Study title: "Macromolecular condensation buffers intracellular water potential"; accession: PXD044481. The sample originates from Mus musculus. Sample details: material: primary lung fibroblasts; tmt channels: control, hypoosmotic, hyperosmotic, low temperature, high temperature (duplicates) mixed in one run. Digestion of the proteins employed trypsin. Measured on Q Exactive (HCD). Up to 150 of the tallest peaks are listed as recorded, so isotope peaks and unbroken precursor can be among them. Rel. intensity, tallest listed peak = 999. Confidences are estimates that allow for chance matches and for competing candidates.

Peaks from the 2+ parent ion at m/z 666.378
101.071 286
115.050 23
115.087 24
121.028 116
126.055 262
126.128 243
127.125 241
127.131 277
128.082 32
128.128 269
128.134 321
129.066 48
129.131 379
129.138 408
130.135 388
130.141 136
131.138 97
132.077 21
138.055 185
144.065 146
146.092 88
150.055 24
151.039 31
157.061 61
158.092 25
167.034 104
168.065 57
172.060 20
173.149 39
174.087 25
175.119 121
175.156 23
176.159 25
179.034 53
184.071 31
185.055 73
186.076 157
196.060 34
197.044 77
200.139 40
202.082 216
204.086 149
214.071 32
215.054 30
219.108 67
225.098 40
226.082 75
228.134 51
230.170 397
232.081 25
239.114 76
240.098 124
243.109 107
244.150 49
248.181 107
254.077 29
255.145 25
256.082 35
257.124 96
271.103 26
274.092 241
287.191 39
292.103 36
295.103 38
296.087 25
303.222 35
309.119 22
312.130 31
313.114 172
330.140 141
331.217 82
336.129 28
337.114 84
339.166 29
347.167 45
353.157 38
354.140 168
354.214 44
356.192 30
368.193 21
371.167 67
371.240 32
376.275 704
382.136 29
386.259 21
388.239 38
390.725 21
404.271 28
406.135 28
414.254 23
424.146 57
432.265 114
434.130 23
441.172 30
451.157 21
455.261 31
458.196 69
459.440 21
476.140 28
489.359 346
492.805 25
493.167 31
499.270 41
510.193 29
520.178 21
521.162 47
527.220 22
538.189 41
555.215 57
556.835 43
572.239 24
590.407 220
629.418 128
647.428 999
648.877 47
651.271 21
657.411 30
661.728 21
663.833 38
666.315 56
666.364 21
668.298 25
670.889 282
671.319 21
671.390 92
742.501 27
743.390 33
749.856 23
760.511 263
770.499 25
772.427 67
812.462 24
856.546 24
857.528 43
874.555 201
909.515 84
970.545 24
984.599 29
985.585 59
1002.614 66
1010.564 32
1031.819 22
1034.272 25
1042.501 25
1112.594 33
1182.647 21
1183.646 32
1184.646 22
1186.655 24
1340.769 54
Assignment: SNQQNLGTIK[TMT6plex]
P(correct): 0.99
Close rivals: none
Modifications: a TMT 6/10/11-plex tag on K10 | Formula: C53[13C]4H99N16[15N]O19 | Monoisotopic mass: 1330.7408 Da | Explained intensity: 59% | Backbone bonds with an ion: 8 of 9 | Protein match: Ribonucleoside-diphosphate reductase large subunit (Rrm1, P07742) | Protein's organism: Mus musculus
Interpreted peaks: 101.071 -> imm Q; 126.128 -> reporter ion; 127.125 -> reporter ion; 127.131 -> reporter ion; 128.128 -> reporter ion; 128.134 -> reporter ion; 129.131 -> reporter ion; 129.138 -> reporter ion; 130.135 -> reporter ion; 130.141 -> reporter ion; 131.138 -> reporter ion; 174.087 -> a2; 184.071 -> b2-H2O; 185.055 -> b2-NH3; 200.139 -> internal NL-CO; 202.082 -> b2; 228.134 -> internal NL; 230.170 -> whole tag; 243.109 -> internal NQ; 257.124 -> internal QQ; 312.130 -> b3-H2O; 313.114 -> b3-NH3; 330.140 -> b3; 356.192 -> internal QNL; 371.167 -> internal NQQ; 376.275 -> y1; 441.172 -> b4-NH3; 458.196 -> b4; 489.359 -> y2; 492.805 -> y7-H2O 2+; 555.215 -> b5-NH3; 556.835 -> y8-H2O 2+; 572.239 -> b5; 590.407 -> y3; 629.418 -> y4-H2O; 647.428 -> y4; 668.298 -> b6-NH3; 742.501 -> y5-H2O; 760.511 -> y5; 856.546 -> y6-H2O; 857.528 -> y6-NH3; 874.555 -> y6; 984.599 -> y7-H2O; 985.585 -> y7-NH3; 1002.614 -> y7